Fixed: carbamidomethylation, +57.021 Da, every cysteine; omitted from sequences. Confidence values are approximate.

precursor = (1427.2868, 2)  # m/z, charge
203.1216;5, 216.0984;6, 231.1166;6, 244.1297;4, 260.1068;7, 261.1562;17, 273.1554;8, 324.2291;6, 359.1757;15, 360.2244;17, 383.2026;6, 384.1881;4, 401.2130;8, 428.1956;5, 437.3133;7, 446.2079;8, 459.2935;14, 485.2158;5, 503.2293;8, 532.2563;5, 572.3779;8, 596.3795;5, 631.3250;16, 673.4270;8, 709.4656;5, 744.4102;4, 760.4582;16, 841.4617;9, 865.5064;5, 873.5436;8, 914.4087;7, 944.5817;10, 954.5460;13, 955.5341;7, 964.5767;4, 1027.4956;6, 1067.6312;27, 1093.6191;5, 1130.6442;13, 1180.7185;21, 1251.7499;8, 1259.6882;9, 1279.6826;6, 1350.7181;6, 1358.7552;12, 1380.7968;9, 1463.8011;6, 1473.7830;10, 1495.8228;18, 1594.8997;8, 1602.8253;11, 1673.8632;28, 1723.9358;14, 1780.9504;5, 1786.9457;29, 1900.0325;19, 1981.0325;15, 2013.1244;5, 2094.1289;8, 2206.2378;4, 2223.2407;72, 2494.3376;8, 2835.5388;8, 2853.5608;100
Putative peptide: VMQSGKPLLIIAEDVEGEALSTLVVNK (prob. 99%)
Modifications: none | Calculated monoisotopic mass: 2852.5569 Da | Error: +0.8 ppm | Bonds covered: 23 of 26 | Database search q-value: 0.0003 | Protein match: Chaperonin GroEL (groL1, A0ABY3Z162) | Measured neutral mass: 2852.559 Da | Stretches of unproven order: V1-M2, P7-L8, N26-K27
Labelled peaks: y2+ +NK at 261.16, y3+ +V at 360.22, y4+ +V at 459.29, y5+ +L at 572.38, y6+ +T at 673.43, y7+ +S at 760.46, y8+ +L at 873.54, y9+ +A at 944.58, y11+ +GE at 1130.64, y12+ +E at 1259.69, y13+ +V at 1358.76, y14+ +D at 1473.78, y15+ +E at 1602.83, y16+ +A at 1673.86, y17+ +I at 1786.95, y18+ +I at 1900.03, y19+ +L at 2013.12, y21+ +PL at 2223.24, b2+ +VM at 231.12, b3+ +Q at 359.18, b4+ +S at 446.21, b5+ +G at 503.23, b6+ +K at 631.33, b8+ +PL at 841.46, b9+ +L at 954.55, b10+ +I at 1067.63, b11+ +I at 1180.72, b12+ +A at 1251.75, b13+ +E at 1380.80, b14+ +D at 1495.82, b15+ +V at 1594.90, b16+ +E at 1723.94, b17+ +G at 1780.95, b19+ +EA at 1981.03, b20+ +L at 2094.13, b24+ at 2494.34, y2-NH3+ at 244.13, y21-NH3+ at 2206.24, b4-H2O+ at 428.20, b5-H2O+ at 485.22, a2+ at 203.12, prec+ at 2853.56, int. QS at 216.10, int. MQ at 260.11, int. SGK at 273.16, int. PLL at 324.23, int. QSGK at 401.21, int. PLLI at 437.31

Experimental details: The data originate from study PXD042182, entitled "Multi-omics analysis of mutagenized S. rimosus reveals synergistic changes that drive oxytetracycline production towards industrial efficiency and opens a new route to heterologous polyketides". The sample was prepared from Streptomyces rimosus subsp. rimosus. Sample details: material: cells. For digestion, trypsin was used. Acquisition instrument: Q Exactive HF. Fragment peaks have been charge-reduced to 1+ wherever their charge could be determined.